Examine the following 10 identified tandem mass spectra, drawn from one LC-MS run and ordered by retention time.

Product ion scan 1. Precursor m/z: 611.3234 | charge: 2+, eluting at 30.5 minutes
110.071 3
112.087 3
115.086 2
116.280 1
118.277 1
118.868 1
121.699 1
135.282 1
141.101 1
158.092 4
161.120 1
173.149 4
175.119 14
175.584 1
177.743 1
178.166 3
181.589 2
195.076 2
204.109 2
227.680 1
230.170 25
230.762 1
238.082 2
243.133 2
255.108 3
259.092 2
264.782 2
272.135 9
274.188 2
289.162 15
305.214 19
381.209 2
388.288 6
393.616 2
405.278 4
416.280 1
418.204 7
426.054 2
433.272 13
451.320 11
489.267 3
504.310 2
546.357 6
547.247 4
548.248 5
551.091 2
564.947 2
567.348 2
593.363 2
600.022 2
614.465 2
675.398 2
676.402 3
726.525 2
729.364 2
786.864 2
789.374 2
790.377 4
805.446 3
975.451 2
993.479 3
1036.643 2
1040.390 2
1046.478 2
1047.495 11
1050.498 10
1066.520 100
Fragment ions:
175.119: y1
289.162: y2
418.204: y3
547.247: y4
789.374: y6
433.272: b1
546.357: b2
675.398: b3
158.092: y1-NH3
272.135: y2-NH3
405.278: a1
112.087: immonium R-NH3
305.214: whole tag
Proposed sequence: [TMTpro]-QIEEENR (highly likely); [TMTpro]-QLEEENR (less likely)
Explained intensity: 28%; Measured neutral mass: 1220.632 Da; Order not fixed by the main ion series: none

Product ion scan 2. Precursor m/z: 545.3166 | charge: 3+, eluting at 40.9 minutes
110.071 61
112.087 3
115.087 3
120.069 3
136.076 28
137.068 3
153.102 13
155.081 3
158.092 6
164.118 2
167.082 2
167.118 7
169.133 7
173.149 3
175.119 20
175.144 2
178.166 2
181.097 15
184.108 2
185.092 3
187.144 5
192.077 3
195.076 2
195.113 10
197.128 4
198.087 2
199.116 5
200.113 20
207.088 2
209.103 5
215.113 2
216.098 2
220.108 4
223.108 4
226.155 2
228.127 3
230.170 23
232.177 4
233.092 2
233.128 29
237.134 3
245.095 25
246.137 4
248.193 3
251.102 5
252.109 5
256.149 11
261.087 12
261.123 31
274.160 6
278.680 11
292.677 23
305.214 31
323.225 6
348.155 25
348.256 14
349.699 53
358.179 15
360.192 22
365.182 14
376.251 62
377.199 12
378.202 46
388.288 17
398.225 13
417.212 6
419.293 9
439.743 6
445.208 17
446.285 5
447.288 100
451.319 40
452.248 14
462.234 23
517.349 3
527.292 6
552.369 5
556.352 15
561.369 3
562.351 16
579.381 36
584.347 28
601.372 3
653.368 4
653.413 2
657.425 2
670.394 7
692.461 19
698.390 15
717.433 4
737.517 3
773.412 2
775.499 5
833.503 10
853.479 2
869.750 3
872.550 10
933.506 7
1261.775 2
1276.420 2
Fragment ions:
451.319: y1
579.381: y2
692.461: y3
376.251: b1
447.288: b2
584.347: b3
292.677: b3++
698.390: b4
349.699: b4++
398.225: b5++
561.369: y2-H2O
562.351: y2-NH3
775.499: y4-CH4SO
872.550: y5-CH4SO
348.256: a1
419.293: a2
556.352: a3
670.394: a4
209.103: int(AH)
245.095: int(PM[Oxidation])
252.109: int(HN)
358.179: int(PM[Oxidation]I)
110.071: immonium H
305.214: whole tag
Proposed sequence: [TMTpro]-AAHNPM[Oxidation]IQK[TMTpro] (almost certain)
Explained intensity: 50%; Protein's organism: Mus musculus; Measured neutral mass: 1632.928 Da; Order not fixed by the main ion series: none

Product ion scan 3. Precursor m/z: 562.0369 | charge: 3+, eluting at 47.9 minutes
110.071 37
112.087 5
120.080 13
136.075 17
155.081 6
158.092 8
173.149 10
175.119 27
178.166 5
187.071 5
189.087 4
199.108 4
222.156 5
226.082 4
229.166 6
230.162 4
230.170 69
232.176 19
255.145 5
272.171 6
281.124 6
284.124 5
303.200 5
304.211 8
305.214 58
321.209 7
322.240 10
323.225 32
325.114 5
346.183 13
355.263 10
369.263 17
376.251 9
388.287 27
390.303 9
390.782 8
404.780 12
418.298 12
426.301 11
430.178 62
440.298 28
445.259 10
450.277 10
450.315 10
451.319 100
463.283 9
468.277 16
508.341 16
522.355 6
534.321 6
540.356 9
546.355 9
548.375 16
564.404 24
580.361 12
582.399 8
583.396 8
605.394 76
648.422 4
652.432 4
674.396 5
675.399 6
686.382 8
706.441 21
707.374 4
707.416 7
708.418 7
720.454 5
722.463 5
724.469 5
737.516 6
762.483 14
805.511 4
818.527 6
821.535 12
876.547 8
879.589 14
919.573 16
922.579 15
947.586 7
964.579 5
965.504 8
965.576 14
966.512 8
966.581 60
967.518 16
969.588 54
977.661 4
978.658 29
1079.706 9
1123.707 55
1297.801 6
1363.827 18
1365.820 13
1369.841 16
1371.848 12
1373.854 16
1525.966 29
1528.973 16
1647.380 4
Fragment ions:
451.319: y1
508.341: y2
605.394: y3
303.200: y3++
706.441: y4
805.511: y5
876.547: y6
947.586: y7
737.516: b1
369.263: b1++
404.780: b2++
879.589: b3
440.298: b3++
978.658: b4
1079.706: b5
540.356: b5++
305.214: whole tag
Proposed sequence: [TMTpro]-K[TMTpro]AAVTPGK[TMTpro] (almost certain)
Explained intensity: 27%; Protein's organism: Mus musculus; Measured neutral mass: 1683.089 Da; Order not fixed by the main ion series: none

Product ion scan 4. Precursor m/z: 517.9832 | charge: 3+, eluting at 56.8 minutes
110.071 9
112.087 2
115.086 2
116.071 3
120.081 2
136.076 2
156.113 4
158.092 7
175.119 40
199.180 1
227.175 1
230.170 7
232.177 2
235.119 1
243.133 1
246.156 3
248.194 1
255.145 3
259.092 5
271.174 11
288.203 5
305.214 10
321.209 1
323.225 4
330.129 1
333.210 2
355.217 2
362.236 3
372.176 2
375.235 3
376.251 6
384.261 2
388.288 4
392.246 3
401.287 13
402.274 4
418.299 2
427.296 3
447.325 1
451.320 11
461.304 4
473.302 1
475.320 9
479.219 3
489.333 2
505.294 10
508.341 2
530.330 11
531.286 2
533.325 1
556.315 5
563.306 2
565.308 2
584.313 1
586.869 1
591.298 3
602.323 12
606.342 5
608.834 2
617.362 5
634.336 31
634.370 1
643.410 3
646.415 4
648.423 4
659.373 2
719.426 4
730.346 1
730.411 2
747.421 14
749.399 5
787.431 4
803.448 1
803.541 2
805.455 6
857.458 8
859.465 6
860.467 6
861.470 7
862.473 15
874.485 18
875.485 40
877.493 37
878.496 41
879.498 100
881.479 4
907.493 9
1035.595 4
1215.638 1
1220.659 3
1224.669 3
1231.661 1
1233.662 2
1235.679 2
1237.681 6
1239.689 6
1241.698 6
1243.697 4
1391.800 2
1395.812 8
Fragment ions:
175.119: y1
803.541: y4
402.274: y4++
392.246: b1
634.370: b3
749.399: b4
158.092: y1-NH3
255.145: y2-NH3
112.087: immonium R-NH3
305.214: whole tag
Proposed sequence: [TMTpro]-SLEDVK[TMTpro]PR (highly likely)
Explained intensity: 11%; Protein's organism: Mus musculus; Measured neutral mass: 1550.928 Da; Order not fixed by the main ion series: L2-E3, V5-P7

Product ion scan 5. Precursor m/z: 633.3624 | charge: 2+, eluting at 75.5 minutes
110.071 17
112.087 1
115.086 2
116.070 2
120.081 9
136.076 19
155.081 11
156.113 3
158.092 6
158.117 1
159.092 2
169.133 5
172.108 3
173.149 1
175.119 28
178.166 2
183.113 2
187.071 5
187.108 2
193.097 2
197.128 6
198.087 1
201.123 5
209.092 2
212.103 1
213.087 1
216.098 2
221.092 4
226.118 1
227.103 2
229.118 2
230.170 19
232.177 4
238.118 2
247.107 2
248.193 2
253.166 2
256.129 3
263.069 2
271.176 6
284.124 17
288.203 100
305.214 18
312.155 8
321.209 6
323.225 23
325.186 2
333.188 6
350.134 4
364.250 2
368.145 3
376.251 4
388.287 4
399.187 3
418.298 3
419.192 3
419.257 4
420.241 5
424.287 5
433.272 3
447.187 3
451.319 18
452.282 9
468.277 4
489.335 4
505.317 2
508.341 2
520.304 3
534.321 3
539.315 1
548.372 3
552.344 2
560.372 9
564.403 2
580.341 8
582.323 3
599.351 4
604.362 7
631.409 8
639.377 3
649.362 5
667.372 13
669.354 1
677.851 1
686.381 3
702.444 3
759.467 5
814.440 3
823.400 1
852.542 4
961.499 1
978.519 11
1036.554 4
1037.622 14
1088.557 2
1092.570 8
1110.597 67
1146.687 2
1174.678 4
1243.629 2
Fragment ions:
175.119: y1
288.203: y2
599.351: y5
686.381: y6
814.440: y7
452.282: b1
580.341: b2
667.372: b3
978.519: b6
158.092: y1-NH3
271.176: y2-NH3
582.323: y5-NH3
669.354: y6-NH3
649.362: b3-H2O
961.499: b6-NH3
424.287: a1
552.344: a2
639.377: a3
312.155: int(PVD)
399.187: int(SPVD)
112.087: immonium R-NH3
120.081: immonium F
305.214: whole tag
Proposed sequence: [TMTpro]-FQSPVDIR (highly likely)
Explained intensity: 37%; Measured neutral mass: 1264.710 Da; Order not fixed by the main ion series: P4-D6

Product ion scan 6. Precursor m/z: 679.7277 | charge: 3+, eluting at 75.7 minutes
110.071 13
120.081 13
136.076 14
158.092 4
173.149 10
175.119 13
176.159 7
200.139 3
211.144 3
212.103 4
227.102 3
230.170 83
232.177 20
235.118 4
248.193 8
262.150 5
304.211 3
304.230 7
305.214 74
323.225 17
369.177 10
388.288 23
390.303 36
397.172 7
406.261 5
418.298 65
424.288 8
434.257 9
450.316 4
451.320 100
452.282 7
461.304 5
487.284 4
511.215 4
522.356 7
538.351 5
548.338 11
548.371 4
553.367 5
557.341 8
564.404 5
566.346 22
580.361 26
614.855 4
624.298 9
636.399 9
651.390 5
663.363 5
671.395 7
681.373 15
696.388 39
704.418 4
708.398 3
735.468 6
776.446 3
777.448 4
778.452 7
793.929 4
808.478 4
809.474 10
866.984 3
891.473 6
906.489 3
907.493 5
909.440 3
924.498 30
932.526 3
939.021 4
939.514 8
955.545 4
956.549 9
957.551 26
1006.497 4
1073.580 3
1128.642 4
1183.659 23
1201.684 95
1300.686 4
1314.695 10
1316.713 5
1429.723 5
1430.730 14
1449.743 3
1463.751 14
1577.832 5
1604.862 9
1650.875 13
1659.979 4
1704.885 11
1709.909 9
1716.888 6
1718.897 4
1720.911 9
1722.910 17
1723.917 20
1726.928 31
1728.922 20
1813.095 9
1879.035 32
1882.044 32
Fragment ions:
451.320: y1
566.346: y2
681.373: y3
557.341: y4++
614.855: y5++
671.395: y6++
418.298: b1
696.388: b3
809.474: b4
924.498: b5
793.929: b8++
548.338: y2-H2O
663.363: y3-H2O
906.489: b5-H2O
390.303: a1
553.367: a2
776.446: int(DLDK[TMTpro])
136.076: immonium Y
305.214: whole tag
Proposed sequence: [TMTpro]-LYDLDK[TMTpro]DDK[TMTpro] (almost certain)
Explained intensity: 34%; Protein's organism: Mus musculus; Measured neutral mass: 2036.161 Da; Order not fixed by the main ion series: Y2-D3

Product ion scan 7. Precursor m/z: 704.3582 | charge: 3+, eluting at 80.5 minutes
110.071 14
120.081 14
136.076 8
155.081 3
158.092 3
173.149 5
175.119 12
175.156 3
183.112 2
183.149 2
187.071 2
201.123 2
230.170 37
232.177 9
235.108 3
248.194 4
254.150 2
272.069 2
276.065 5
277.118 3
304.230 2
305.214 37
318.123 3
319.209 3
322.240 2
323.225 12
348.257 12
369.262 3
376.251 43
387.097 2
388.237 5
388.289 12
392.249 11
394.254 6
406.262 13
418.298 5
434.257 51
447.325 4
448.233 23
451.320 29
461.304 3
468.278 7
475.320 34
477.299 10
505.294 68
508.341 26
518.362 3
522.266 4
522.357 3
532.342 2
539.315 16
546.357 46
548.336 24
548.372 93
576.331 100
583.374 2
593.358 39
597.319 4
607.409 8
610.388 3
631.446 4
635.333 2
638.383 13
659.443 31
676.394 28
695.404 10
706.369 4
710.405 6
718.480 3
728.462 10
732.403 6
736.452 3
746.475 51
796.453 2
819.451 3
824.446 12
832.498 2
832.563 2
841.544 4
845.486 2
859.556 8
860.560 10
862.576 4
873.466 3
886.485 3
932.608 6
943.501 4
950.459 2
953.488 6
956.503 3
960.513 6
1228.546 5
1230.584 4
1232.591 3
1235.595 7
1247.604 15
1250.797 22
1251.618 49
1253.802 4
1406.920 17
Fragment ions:
451.320: y1
508.341: y2
607.409: y3
736.452: y4
468.278: b1
539.315: b2
638.383: b3
695.404: b4
824.446: b5
953.488: b6
1228.546: b8
610.388: a3
796.453: a5
120.081: immonium F
136.076: immonium Y
305.214: whole tag
Proposed sequence: [TMTpro]-YAVGEEC[Carbamidomethyl]DFEVGK[TMTpro] (highly likely)
Explained intensity: 15%; Protein's organism: Mus musculus; Measured neutral mass: 2110.053 Da; Order not fixed by the main ion series: C7-D8
Likely also present: [TMTpro]-AVAISLPK[TMTpro], 2+, precursor 703.96. Ions: b2 475.320, b3 546.357, y2 548.372, b4 659.443, b5 746.475, b6 859.556, y6 932.608

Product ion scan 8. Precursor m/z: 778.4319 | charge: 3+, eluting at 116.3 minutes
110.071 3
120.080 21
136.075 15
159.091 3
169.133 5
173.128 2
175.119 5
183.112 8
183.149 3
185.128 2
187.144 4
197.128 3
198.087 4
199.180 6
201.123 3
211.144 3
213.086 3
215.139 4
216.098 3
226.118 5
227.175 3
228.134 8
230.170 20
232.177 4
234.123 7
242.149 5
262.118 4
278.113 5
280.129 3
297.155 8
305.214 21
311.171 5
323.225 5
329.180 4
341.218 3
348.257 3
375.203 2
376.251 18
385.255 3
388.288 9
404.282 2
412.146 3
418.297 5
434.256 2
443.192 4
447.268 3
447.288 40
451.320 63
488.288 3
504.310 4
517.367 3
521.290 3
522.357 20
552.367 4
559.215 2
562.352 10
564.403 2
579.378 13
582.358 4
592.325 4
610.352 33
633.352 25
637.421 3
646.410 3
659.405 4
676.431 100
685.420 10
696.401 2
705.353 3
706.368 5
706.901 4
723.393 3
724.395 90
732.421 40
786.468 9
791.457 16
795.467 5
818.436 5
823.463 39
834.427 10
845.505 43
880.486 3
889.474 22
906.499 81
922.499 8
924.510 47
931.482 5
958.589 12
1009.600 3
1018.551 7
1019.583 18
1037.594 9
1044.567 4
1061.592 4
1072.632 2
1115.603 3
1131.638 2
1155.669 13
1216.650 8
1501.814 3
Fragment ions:
451.320: y1
579.378: y2
676.431: y3
791.457: y4
922.499: y5
376.251: b1
447.288: b2
610.352: b3
724.395: b4
823.463: b5
924.510: b6
1037.594: b7
562.352: y2-NH3
659.405: y3-NH3
906.499: b6-H2O
1019.583: b7-H2O
348.257: a1
582.358: a3
696.401: a4
795.467: a5
1009.600: a7
173.128: int(VT-CO)
183.112: int(VT-H2O)
187.144: int(TL-CO)
197.128: int(TL-H2O)
199.180: int(LL-CO)
201.123: int(VT)
213.086: int(DP)
215.139: int(TL)
226.118: int(PQ)
227.175: int(LL)
228.134: int(LN)
234.123: int(NF-CO)
262.118: int(NF)
278.113: int(YN)
341.218: int(LLN)
375.203: int(LNF)
488.288: int(LLNF)
120.080: immonium F
136.075: immonium Y
305.214: whole tag
Proposed sequence: [TMTpro]-AAYNVTLLNFMDPQK[TMTpro] (almost certain)
Explained intensity: 64%; Protein's organism: Mus musculus; Measured neutral mass: 2332.274 Da; Order not fixed by the main ion series: L8-F10

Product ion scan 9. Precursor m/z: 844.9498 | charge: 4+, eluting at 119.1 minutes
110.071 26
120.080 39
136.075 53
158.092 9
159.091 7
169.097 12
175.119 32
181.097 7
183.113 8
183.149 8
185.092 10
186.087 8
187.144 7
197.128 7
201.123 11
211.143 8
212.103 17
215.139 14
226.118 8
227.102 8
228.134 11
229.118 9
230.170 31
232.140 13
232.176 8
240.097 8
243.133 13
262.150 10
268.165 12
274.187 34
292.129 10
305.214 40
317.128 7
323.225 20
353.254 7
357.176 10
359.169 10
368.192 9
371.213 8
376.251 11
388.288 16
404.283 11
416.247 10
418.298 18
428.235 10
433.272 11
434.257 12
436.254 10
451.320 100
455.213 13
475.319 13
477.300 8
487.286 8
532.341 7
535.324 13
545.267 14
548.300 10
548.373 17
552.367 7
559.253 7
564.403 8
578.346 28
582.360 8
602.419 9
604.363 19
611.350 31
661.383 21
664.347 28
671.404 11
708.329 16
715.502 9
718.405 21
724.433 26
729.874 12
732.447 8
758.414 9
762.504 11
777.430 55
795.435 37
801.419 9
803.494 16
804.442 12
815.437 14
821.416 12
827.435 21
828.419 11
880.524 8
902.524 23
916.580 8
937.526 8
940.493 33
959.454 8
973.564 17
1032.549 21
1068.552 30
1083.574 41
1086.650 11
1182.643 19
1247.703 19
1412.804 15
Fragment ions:
451.320: y1
611.350: y2
724.433: y3
880.524: y5
1247.703: y9
434.257: b1
664.347: b3
777.430: b4
940.493: b5
1068.552: b6
317.128: int(MNA)
368.192: int(PAAQ)
136.075: immonium Y
305.214: whole tag
Proposed sequence: [TMTpro]-ETELYQYNILEMNAIPAAQGVLC[Carbamidomethyl]K[TMTpro] (highly likely)
Explained intensity: 28%; Protein's organism: Mus musculus; Measured neutral mass: 3375.770 Da; Order not fixed by the main ion series: T2-E3, Y7-I15, P16-Q19, G20-V21

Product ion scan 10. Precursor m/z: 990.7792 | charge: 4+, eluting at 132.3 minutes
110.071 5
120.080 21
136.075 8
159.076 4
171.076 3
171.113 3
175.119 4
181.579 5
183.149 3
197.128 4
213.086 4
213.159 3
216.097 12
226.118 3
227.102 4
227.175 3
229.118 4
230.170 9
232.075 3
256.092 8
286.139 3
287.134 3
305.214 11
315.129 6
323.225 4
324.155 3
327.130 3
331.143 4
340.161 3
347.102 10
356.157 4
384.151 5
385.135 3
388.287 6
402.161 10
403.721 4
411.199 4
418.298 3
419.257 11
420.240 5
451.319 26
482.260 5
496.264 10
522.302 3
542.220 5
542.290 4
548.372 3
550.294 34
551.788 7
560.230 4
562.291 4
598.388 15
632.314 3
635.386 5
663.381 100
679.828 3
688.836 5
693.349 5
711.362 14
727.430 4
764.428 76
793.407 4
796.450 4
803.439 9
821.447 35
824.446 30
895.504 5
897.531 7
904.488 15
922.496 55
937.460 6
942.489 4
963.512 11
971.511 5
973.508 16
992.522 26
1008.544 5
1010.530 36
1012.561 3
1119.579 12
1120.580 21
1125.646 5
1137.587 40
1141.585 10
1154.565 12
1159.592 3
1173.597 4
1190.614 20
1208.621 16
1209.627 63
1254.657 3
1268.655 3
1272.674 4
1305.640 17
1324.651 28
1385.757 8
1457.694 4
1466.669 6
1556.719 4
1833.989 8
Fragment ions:
451.319: y1
598.388: y2
727.430: y3
897.531: y5
1012.561: y6
1125.646: y7
663.381: y9++
1833.989: y14
420.240: b1
711.362: b4
824.446: b5
971.511: b6
1159.592: b8
1272.674: b9
1385.757: b10
693.349: b4-H2O
1141.585: b8-H2O
1254.657: b9-H2O
796.450: a5
226.118: int(PGA)
286.139: int(LDG)
287.134: int(GQT)
315.129: int(EGQ)
324.155: int(PPE)
340.161: int(PGAN)
411.199: int(PGANA)
120.080: immonium F
305.214: whole tag
Proposed sequence: [TMTpro]-DFGSIFSTLLPGANAM[Oxidation]LAPPEGQTVLDGLEFK[TMTpro] (highly likely)
Explained intensity: 28%; Protein's organism: Mus musculus; Measured neutral mass: 3959.088 Da; Order not fixed by the main ion series: F2-S4, S7-T8, P11-A18, P19-Q23, T24-V25, G28-L29

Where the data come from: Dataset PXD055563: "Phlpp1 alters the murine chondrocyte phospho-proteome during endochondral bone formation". Sample species: Mus musculus. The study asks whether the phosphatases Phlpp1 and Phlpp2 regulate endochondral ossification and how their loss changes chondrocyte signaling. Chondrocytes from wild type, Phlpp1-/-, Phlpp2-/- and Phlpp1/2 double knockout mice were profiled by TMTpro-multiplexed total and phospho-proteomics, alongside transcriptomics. Experimental condition: material: chondrocytes; extract: total protein (unenriched); fraction: 07. Digestion of the proteins employed trypsin. Recorded on Orbitrap Fusion Lumos.